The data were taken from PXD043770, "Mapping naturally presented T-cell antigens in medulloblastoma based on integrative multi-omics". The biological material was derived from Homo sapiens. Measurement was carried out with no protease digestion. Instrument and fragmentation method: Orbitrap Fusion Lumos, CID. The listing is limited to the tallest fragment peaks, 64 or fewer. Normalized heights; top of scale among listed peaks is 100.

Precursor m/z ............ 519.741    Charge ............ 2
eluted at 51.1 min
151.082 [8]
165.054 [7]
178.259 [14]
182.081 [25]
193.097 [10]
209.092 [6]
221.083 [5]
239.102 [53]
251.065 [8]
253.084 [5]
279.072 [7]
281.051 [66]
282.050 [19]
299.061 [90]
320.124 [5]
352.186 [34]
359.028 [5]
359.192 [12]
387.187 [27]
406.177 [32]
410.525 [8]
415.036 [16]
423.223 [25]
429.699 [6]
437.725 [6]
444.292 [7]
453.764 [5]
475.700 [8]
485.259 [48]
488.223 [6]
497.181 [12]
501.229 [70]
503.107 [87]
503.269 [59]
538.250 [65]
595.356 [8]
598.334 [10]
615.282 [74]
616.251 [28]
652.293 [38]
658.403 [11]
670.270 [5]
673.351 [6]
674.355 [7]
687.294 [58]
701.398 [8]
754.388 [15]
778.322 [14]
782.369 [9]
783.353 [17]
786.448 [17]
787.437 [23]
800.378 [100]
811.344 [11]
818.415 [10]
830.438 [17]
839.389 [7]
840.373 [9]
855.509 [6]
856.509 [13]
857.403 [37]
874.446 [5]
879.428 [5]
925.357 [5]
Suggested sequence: ATDVNDALGY (confidence 0.99)
Chemical formula: C44H67N11O18
Share of listed intensity explained: 43%
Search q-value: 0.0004
Measured neutral mass: 1037.467 Da
Peaks accounted for: 182.081: y1, 239.102: y2, 352.186: y3, 359.192: a4, 387.187: b4, 423.223: y4, 501.229: b5, 538.250: y5, 616.251: b6, 652.293: y6, 670.270: b7-NH3, 687.294: b7, 782.369: b8-H2O, 783.353: b8-NH3, 800.378: b8, 839.389: b9-H2O, 840.373: b9-NH3, 857.403: b9